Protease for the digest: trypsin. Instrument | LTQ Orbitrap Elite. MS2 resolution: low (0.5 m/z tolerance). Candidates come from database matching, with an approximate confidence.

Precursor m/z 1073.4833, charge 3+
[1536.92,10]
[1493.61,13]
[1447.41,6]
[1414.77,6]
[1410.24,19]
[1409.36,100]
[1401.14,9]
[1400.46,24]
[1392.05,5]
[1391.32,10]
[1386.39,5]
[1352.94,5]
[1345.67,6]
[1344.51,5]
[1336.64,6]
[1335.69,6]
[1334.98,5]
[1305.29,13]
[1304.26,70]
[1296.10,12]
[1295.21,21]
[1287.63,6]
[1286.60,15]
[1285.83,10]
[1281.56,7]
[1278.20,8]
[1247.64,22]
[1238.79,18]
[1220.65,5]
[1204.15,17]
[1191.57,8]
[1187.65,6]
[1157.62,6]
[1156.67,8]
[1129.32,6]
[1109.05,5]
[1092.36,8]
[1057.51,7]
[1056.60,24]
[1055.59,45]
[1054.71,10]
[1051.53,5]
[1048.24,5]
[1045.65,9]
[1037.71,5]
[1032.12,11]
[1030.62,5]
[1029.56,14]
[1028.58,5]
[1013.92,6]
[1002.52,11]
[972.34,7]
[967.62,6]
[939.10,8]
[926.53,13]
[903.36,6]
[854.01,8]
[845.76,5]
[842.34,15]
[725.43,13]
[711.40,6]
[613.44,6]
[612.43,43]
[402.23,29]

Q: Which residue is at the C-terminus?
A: Residue: lysine (K).

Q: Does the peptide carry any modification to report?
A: No reportable modification.

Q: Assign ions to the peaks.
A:
402.23 → y4
612.43 → y6
725.43 → y7
926.53 → y9
1055.59 → y10
1156.67 → y11
1285.83 → y12
1414.77 → y13
1109.05 → y20^2
1002.52 → b9
1187.65 → b11
967.62 → b17^2
1032.12 → b18^2
1204.15 → b21^2
1247.64 → b22^2
1304.26 → b23^2
1409.36 → b25^2
1493.61 → b27^2
1536.92 → b28^2
1238.79 → b22-18^2
1295.21 → b23-18^2
613.44 → y6 isotope
1056.60 → y10 isotope

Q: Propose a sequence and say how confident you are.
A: {"AEVTEEVEDGKEEDDEEETENSLPIPASK": 0.99}

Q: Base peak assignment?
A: m/z 1409.36 is identified as b25^2, representing the first 25 residues (AEVTEEVEDGKEEDDEEETENSLPI), charge 2+.